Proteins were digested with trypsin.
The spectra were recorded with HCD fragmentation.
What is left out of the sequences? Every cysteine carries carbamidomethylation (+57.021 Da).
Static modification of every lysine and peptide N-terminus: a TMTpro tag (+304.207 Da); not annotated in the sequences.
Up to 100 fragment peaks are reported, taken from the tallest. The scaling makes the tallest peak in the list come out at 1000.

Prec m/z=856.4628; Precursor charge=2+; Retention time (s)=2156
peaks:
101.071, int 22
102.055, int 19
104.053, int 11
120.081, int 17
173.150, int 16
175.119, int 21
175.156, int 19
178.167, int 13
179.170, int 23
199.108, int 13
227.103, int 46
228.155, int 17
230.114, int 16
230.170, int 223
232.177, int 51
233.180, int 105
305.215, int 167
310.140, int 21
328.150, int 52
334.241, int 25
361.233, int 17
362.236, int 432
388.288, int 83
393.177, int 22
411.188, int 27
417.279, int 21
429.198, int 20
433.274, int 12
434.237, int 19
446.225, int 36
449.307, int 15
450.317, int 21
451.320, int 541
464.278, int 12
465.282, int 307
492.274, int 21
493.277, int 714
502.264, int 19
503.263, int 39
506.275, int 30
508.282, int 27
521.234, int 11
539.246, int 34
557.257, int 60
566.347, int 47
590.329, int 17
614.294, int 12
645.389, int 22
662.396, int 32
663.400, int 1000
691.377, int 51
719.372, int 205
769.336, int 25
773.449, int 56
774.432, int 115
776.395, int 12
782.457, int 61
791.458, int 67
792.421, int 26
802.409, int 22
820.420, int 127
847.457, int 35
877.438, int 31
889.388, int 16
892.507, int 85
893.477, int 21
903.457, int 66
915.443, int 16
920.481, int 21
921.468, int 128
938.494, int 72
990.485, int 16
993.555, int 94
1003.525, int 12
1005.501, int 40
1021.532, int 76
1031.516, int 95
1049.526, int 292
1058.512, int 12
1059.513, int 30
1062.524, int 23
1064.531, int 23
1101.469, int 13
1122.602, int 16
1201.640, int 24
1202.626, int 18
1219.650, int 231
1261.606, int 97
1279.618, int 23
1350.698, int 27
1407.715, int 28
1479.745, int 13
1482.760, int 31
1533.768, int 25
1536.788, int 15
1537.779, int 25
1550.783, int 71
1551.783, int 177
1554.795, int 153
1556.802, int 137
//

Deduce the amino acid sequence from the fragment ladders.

Since the precursor at m/z 856.4628 has charge 2+, its neutral mass is 1710.911 Da.

y series from the C-terminal end, starting value H2O + H+ (19.018):
y1 451.320: +432.302 = K(+304.21)
y2 566.347: +115.027 = D
y3 663.400: +97.053 = P
y4 791.458: +128.058 = Q
y5 892.507: +101.049 = T
y6 993.555: +101.048 = T
y7 1122.602: +129.047 = E
y8 1219.650: +97.048 = P
y9 1350.698: +131.048 = M
MH+ exceeds the last y ion by 361.22, corresponding to G with the terminal +304.21

b ions: N-terminus first, starting mass one proton (1.007):
b1 362.236: +361.229 = G with the terminal +304.21
b2 493.277: +131.041 = M
b3 590.329: +97.052 = P
b4 719.372: +129.043 = E
b5 820.420: +101.048 = T
b6 921.468: +101.048 = T
b7 1049.526: +128.058 = Q
b9 1261.606: +212.080 = a gap consistent with D + P
MH+ minus water minus the last b ion: 432.30 = K(+304.21)

The peptide GMPETTQPDK is the match, with a theoretical mass of 1710.911 Da.

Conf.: 99%
Assigned peaks:
- 101.071: imm Q
- 102.055: imm E
- 104.053: imm M
- 199.108: internal-PE-CO
- 227.103: internal-PE
- 230.114: internal-TQ
- 305.215: tag ion
- 310.140: internal-PET-H2O
- 328.150: internal-PET
- 334.241: a(1)+
- 362.236: b(1)+
- 429.198: internal-PETT
- 451.320: y(1)+
- 465.282: a(2)+
- 493.277: b(2)+
- 557.257: internal-PETTQ
- 566.347: y(2)+
- 590.329: b(3)+
- 645.389: y(3)-H2O+
- 663.400: y(3)+
- 691.377: a(4)+
- 719.372: b(4)+
- 773.449: y(4)-H2O+
- 774.432: y(4)-NH3+
- 791.458: y(4)+
- 792.421: a(5)+
- 802.409: b(5)-H2O+
- 820.420: b(5)+
- 847.457: precursor-H2O++
- 892.507: y(5)+
- 893.477: a(6)+
- 903.457: b(6)-H2O+
- 921.468: b(6)+
- 993.555: y(6)+
- 1021.532: a(7)+
- 1031.516: b(7)-H2O+
- 1049.526: b(7)+
- 1122.602: y(7)+
- 1201.640: y(8)-H2O+
- 1202.626: y(8)-NH3+
- 1219.650: y(8)+
- 1261.606: b(9)+
- 1350.698: y(9)+